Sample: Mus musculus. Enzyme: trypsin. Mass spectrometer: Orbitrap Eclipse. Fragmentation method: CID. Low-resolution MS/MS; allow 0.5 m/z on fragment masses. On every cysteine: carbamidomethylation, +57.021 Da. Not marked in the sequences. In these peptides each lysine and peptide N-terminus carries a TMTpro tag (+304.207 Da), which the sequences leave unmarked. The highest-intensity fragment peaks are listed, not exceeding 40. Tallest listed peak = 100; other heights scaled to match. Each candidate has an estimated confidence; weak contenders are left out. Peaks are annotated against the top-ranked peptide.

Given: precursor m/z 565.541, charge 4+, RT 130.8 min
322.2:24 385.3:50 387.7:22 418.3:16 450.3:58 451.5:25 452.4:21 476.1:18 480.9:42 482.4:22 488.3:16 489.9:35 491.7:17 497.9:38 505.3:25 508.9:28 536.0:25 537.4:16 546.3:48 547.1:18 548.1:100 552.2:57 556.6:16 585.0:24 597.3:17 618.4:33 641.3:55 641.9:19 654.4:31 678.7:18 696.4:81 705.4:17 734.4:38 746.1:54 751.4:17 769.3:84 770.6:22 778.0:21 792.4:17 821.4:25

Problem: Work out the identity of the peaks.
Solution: y2 = 322.2; y6++ = 385.3; y3 = 450.3; b2 = 505.3; y10++ = 585.0; y4 = 597.3; b3 = 618.4; y11++ = 641.3; y5 = 654.4; b10++ = 696.4; b4 = 705.4; y12++ = 734.4; b11++ = 746.1; y6-H2O = 751.4; y6 = 769.3; y13++ = 778.0; b5 = 792.4; y14++ = 821.4

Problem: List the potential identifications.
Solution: EALSSWLQDGVDGFQFR [99%]

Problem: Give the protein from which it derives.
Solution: Amino acid transporter heavy chain SLC3A2 (Slc3a2, P10852), residues 226 to 242.

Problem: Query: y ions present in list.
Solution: y2, y3, y4, y5, y6, y10, y11, y12, y13 and y14.